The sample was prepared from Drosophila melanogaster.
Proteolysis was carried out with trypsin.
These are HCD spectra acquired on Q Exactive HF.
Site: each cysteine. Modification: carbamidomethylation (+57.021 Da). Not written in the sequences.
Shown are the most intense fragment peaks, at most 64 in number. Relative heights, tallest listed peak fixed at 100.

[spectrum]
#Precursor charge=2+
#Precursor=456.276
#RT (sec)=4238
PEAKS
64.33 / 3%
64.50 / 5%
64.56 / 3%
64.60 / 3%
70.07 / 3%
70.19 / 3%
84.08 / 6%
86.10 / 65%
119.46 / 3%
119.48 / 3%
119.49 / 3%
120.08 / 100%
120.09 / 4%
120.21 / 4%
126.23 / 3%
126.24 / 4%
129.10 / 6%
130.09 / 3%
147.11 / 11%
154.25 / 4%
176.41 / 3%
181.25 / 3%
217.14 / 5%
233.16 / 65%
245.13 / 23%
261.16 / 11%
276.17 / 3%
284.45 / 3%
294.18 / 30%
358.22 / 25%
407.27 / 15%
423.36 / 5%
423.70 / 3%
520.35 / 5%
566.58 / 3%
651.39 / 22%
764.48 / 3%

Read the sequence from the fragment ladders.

The precursor appears at m/z 456.276 with charge 2+; its neutral mass is 910.537 Da.

y-ion ladder, read starting at the C-terminus, from H2O plus a proton (19.018):
y1 147.11: +128.09 = K
y2 294.18: +147.07 = F
y3 407.27: +113.09 = L/I
y4 520.35: +113.08 = L/I
y5 651.39: +131.04 = M
y6 764.48: +113.09 = L/I
From the end of the y ladder to the whole peptide (MH+): 147.06 = F

Sequence matched: FIMLLFK (theoretical mass 910.535 Da). The masses do not tell L from I, so that choice is not read from the ladders.

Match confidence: very strong
Fragment ions: 120.08 [immonium F], 86.10 [immonium L/I], 233.16 [a2], 294.18 [y2], 358.22 [IML internal], 245.13 [IM internal], 651.39 [y5], 407.27 [y3], 147.11 [y1], 261.16 [b2], 129.10 [y1-H2O], 84.08 [immonium K-NH3], 217.14 [IM-CO internal], 520.35 [y4], 764.48 [y6], 130.09 [y1-NH3]